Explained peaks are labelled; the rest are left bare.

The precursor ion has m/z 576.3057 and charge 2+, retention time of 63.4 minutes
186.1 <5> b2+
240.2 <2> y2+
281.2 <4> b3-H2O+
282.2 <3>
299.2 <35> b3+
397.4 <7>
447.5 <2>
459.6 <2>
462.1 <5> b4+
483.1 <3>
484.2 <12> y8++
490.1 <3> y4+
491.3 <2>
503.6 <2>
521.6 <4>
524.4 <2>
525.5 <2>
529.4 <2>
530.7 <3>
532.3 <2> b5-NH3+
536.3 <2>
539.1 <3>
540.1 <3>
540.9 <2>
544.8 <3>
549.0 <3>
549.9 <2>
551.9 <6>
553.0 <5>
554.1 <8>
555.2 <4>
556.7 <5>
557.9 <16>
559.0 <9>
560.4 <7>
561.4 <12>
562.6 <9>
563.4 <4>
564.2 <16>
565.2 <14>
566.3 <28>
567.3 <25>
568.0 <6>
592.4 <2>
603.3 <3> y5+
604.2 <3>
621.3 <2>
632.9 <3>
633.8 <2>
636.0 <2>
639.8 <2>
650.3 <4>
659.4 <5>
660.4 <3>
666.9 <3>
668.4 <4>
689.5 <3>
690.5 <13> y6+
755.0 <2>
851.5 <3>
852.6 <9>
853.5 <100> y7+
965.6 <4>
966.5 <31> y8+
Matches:
1. NAIYSLSYSK(+6)	99%
PTMs: a heavy SILAC label on K10
Intensity explained: 43%
Bond coverage: 6 of 9
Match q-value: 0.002
Protein match: SAGA complex/transcription factor TFIID complex subunit TAF5 (TAF5, P38129)
Location: 695-704

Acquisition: Species sampled: Saccharomyces cerevisiae. The sample: material: daughter cells; treatment: alpha-factor synchronization; time: one cell cycle after G1 release; fraction: fraction 20. Cleaved with trypsin. Spectra were acquired on LTQ Orbitrap. MS2 resolution: low (0.5 m/z tolerance).